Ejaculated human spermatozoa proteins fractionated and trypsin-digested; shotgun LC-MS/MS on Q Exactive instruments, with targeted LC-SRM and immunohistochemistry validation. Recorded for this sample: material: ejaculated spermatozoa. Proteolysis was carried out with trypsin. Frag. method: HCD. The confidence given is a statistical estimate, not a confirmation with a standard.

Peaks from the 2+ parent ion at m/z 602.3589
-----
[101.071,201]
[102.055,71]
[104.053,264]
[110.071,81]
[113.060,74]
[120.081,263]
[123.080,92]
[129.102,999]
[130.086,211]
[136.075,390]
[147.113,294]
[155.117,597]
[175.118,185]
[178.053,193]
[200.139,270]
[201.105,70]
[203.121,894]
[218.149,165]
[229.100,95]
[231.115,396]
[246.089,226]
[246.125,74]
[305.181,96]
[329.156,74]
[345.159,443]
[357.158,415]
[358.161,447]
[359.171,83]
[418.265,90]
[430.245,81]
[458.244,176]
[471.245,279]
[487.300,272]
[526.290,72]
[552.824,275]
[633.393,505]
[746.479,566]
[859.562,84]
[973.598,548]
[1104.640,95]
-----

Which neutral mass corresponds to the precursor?
1202.703 Da, the result of (m/z minus 1.00728) times 2.

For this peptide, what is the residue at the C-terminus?
Lysine, written K.

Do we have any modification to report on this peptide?
No, nothing to report.

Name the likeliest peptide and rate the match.
VMNLISKLSAK
Match confidence: high, 99%

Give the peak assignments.
m/z 104.05: M immonium
m/z 129.10: y(1)-H2O
m/z 130.09: y(1)-NH3
m/z 147.11: y(1)
m/z 200.14: y(2)-H2O
m/z 203.12: a(2)
m/z 218.15: y(2)
m/z 231.12: b(2)
m/z 246.09: internal-MN
m/z 305.18: y(3)
m/z 345.16: b(3)
m/z 359.17: internal-MNL
m/z 418.27: y(4)
m/z 430.25: a(4)
m/z 458.24: b(4)
m/z 487.30: y(9)²⁺
m/z 552.82: y(10)²⁺
m/z 633.39: y(6)
m/z 746.48: y(7)
m/z 859.56: y(8)
m/z 973.60: y(9)
m/z 1104.64: y(10)

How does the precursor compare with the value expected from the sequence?
Against the calculated m/z of 602.3601, the error is -2.0 ppm.